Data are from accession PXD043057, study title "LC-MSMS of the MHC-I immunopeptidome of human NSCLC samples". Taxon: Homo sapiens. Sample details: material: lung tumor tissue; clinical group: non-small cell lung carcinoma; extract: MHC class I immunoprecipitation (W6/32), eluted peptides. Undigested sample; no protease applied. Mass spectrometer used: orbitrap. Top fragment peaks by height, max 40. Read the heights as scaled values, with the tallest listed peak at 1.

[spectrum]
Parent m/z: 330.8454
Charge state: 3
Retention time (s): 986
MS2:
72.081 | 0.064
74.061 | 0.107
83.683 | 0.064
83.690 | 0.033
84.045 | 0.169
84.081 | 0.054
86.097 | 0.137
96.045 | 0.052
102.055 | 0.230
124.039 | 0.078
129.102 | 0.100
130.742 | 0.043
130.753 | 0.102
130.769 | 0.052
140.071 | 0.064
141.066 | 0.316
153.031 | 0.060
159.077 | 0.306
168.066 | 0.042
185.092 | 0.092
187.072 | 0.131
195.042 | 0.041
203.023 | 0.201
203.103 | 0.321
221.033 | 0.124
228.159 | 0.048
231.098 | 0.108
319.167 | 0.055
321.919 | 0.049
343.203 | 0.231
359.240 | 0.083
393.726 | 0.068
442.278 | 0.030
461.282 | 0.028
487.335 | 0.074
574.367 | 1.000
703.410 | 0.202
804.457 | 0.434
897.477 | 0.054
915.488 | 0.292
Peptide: GETESKRAL
Match confidence: 99%
Chemical formula: C40H71N13O16 | Matched intensity: 69% | Bond coverage: 5 of 8 | Species: Homo sapiens | Precursor neutral mass: 989.514 Da | Stretches of unproven order: G1-E2, R7-L9
Peaks accounted for:
74.06	imm. T
84.05	imm. E-H2O
84.08	imm. K-NH3
86.10	imm. L/I
102.06	imm. E
159.08	a2
187.07	b2
203.10	int(ET-CO)
231.10	int(ET)
343.20	y6-H2O 2+
359.24	y3
393.73	y7-H2O 2+
487.34	y4
574.37	y5
703.41	y6
804.46	y7
915.49	y8-H2O